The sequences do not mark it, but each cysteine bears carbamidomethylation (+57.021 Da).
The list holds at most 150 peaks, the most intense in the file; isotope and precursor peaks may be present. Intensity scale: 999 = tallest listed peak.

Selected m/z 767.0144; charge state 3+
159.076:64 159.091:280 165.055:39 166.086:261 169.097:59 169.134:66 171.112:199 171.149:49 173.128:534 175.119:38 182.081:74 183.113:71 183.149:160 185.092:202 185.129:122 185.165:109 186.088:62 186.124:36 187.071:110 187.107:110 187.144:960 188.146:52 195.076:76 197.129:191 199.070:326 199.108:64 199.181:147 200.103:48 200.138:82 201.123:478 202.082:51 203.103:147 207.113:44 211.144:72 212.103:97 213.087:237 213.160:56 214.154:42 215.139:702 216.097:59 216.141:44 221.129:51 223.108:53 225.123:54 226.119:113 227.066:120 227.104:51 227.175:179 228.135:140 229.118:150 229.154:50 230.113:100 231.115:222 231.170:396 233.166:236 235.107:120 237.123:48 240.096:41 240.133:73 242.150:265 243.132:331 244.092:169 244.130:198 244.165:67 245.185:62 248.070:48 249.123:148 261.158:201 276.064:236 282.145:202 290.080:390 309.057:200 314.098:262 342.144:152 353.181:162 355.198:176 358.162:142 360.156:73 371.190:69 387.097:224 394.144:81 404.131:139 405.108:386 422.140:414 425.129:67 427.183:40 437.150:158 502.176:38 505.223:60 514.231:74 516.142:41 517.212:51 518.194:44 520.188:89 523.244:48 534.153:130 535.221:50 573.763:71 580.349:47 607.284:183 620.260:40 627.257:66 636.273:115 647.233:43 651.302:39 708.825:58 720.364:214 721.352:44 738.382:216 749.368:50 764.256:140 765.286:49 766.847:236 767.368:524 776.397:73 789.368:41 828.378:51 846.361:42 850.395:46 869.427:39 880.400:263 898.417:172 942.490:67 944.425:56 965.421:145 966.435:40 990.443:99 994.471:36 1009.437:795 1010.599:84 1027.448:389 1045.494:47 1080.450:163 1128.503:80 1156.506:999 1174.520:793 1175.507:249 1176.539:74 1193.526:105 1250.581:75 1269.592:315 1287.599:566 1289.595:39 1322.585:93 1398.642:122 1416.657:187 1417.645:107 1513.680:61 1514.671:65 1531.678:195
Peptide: ETGLSHLCEFIEDCEFTVL (prob. 90%)
Formula: C100H151N23O35S2 | Calculated mass: 2298.0184 Da | Share of listed intensity explained: 33% | Protein match: Coatomer subunit gamma-1 (Copg1, Q9QZE5) | Residues: 433-451 | Protein's organism: Mus musculus | Cleavage: one end was not made by the enzyme | Order not shown by the fragments: E1-L7, E15-T17, V18-L19
Annotation: 231.17 [y2+], 738.38 [b7+], 898.42 [b8+], 1027.45 [b9+], 514.23 [b9++], 1174.52 [b10+], 1287.60 [b11+], 1416.66 [b12+], 708.83 [b12++], 1531.68 [b13+], 846.36 [b14++], 213.16 [y2-H2O+], 213.09 [b2-H2O+], 607.28 [b6-H2O+], 720.36 [b7-H2O+], 880.40 [b8-H2O+], 1009.44 [b9-H2O+], 505.22 [b9-H2O++], 1156.51 [b10-H2O+], 1269.59 [b11-H2O+], 1398.64 [b12-H2O+], 1513.68 [b13-H2O+], 203.10 [a2+], 358.16 [internal-IED], 387.10 [internal-EDC-H2O], 405.11 [internal-EDC], 437.15 [internal-CEF], 518.19 [internal-IEDC], 534.15 [internal-EDCE], 1514.67 [b13-H2O+ isotope]

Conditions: Sample species: Mus musculus. Recorded for this sample: strain: NOD; material: pancreatic islets. Proteolysis was carried out with trypsin. Run on timsTOF. Fragment m/z values are singly charged equivalents where a charge could be assigned, and as recorded otherwise.